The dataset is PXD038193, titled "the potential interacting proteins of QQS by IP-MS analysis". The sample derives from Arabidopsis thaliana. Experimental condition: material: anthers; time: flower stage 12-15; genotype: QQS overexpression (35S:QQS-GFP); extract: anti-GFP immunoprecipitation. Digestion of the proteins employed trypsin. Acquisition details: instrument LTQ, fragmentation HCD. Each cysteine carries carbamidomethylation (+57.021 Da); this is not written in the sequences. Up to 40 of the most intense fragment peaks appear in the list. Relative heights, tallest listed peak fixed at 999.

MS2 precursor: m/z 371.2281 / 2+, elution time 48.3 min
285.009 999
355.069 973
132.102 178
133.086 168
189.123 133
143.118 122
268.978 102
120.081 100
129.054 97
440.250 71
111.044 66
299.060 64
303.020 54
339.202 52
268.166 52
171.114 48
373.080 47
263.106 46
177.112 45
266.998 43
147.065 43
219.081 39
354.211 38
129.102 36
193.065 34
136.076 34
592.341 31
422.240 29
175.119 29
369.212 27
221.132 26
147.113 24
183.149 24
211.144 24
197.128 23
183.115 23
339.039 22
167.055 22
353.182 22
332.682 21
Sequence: TPLGALGL, probable
Mods: none
Elemental formula: C34H60N8O10
Calculated mass: 740.4432 Da
Order not fixed by the main ion series: T1-G4
Peak annotations: y1 = 132.10; y2 = 189.12; b4 = 369.21; b5 = 440.25; b5-H2O = 422.24; b7-H2O = 592.34; a2 = 171.11